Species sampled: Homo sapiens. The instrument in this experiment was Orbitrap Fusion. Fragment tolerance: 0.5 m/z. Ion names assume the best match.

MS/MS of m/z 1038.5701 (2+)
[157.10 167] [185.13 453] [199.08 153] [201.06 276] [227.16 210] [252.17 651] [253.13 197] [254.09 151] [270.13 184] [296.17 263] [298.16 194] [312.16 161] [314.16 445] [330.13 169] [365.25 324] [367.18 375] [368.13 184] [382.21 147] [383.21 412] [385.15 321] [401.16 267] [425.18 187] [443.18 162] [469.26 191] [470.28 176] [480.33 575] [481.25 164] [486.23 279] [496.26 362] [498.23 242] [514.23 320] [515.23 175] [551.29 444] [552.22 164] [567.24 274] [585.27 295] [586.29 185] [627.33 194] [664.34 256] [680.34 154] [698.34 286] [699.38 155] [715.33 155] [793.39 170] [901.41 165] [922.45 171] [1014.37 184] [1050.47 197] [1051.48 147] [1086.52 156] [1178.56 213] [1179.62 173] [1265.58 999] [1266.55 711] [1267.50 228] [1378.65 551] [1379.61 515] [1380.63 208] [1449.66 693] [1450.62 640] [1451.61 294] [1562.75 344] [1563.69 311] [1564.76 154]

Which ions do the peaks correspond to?
| m/z | ion |
|---|---|
| 252.17 | y(2) +PK[Label:13C(6)15N(2)] |
| 365.25 | y(3) +L |
| 480.33 | y(4) +D |
| 551.29 | y(5) +A |
| 664.34 | y(6) +L |
| 922.45 | y(8) +EE |
| 1050.47 | y(9) +Q |
| 1178.56 | y(10) +Q |
| 1265.58 | y(11) +S |
| 1378.65 | y(12) +L |
| 1449.66 | y(13) +A |
| 1562.75 | y(14) +L |
| 185.13 | b(2) +LA |
| 314.16 | b(3) +E |
| 401.16 | b(4) +S |
| 514.23 | b(5) +L |
| 627.33 | b(6) +L |
| 698.34 | b(7) +A |
| 296.17 | b(3)-H2O |
| 383.21 | b(4)-H2O |
| 496.26 | b(5)-H2O |
| 680.34 | b(7)-H2O |
| 157.10 | a(2) |
| 486.23 | a(5) |
| 793.39 | y(7) or b(8)-H2O |
| 481.25 | y(4) M+1 |
| 552.22 | y(5) M+1 |
| 699.38 | b(7) M+1 |
| 1051.48 | y(9) M+1 |
| 1179.62 | y(10) M+1 |
| 1266.55 | y(11) M+1 |
| 1379.61 | y(12) M+1 |
| 1450.62 | y(13) M+1 |
| 1563.69 | y(14) M+1 |

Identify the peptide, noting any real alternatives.
  LAESLLALSQQEELADLPK[Label:13C(6)15N(2)]	99%

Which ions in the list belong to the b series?
b2, b3, b4, b5, b6 and b7.